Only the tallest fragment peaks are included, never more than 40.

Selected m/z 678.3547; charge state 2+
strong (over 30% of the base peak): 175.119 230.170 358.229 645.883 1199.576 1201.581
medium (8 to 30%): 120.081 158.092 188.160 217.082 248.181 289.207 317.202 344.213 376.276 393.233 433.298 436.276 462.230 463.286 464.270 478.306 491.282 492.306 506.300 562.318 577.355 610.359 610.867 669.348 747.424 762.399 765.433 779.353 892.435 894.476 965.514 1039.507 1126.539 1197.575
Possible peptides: {"(tmt)-SFITSEASER": "99%"}
Monoisotopic mass: 1354.6931 Da; Precursor mass error: +1.3 ppm; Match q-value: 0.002; Protein match: Nuclear transcription factor Y subunit beta (NFYB, P25208); Location: 95-104; Peptide ends: one end was not made by the enzyme
Peaks accounted for:
* 175.119 = y1 +R
* 462.230 = y4 +ASE
* 779.353 = y7 +TSE
* 892.435 = y8 +I
* 1039.507 = y9 +F
* 317.202 = b1 +(tmt)-S
* 464.270 = b2 +F
* 577.355 = b3 +I
* 765.433 = b5 +TS
* 894.476 = b6 +E
* 965.514 = b7 +A
* 158.092 = y1-NH3
* 747.424 = b5-H2O
* 289.207 = a1
* 436.276 = a2
* 669.348 = prec-H2O++
* 120.081 = imm. F
* 230.170 = intact tag

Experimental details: The sample is from Homo sapiens. Conditions of this sample: material: lung tissue; clinical group: never-smoker lung adenocarcinoma without EGFR or ALK alteration; extract: tryptic peptides, high-pH reversed-phase fraction, global proteome; fraction: 10. Cleaved with trypsin. Fragmentation: HCD; instrument: Q Exactive.